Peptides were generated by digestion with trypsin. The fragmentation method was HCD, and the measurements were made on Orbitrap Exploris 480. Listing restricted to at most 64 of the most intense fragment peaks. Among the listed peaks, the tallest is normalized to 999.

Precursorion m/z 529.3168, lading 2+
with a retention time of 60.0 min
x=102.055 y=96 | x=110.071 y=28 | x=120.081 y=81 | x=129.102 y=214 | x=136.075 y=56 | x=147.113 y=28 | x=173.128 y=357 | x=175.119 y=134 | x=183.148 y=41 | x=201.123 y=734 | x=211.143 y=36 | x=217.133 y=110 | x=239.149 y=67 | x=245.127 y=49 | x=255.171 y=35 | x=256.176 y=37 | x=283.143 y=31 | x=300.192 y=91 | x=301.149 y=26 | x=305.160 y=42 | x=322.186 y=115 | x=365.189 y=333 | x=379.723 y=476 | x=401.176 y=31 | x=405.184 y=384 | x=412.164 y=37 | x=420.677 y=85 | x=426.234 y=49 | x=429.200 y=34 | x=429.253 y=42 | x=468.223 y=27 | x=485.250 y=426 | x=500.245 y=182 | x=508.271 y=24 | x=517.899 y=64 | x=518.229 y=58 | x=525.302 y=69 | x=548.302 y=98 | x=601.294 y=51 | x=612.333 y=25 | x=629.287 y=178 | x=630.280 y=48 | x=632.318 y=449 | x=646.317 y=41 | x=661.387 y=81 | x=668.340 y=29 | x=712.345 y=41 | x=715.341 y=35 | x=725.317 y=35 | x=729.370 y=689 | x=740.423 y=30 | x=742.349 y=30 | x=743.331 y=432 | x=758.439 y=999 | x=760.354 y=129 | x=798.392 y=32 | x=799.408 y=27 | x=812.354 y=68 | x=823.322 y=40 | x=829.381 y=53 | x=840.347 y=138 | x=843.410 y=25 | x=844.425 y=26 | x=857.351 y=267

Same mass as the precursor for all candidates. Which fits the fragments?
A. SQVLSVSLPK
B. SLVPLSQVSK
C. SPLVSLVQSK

Choice B (SLVPLSQVSK). Matched b and y fragment ions: 1 for A, 8 for B and 2 for C.

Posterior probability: 98%
Matched peaks: y1-H2O at 129.102, y1 at 147.113, a2 at 173.128, b2 at 201.123, b3 at 300.192, y7++ at 379.723, int PLSQ at 426.234, y8++ at 429.253, int PLSQV at 525.302, y5 at 548.302, int PLSQVS at 612.333, y6 at 661.387, y7-H2O at 740.423, y7 at 758.439
Probably co-isolated: VREDENNPFYFR (3+), giving y1 at 175.119, b2 at 256.176, y2 at 322.186, y3 at 485.250, b4 at 500.245, b5 at 629.287, y4 at 632.318, y5 at 729.370, b6 at 743.331, y6 at 843.410